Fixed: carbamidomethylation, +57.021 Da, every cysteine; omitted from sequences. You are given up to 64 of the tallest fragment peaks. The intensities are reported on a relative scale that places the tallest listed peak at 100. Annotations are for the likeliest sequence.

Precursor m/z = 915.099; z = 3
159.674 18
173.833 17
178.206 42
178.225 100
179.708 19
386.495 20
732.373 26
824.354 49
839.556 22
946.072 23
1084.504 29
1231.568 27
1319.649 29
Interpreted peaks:
y7: 824.354
y9: 1084.504
y10: 1231.568
Match: AYGVCFVDTSLGK[+114.0429]FFIGQFSDDR (low)

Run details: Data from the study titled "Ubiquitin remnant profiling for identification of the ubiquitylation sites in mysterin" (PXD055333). Taxonomy: Homo sapiens. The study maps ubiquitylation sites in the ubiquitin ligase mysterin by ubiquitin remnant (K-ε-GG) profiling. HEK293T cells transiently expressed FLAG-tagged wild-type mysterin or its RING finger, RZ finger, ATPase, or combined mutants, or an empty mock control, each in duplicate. Experimental condition: strain: HEK293T; material: cells; extract: K-ε-GG ubiquitin remnant peptide enrichment. The digestion used trypsin. Acquired on Orbitrap Fusion Lumos with HCD.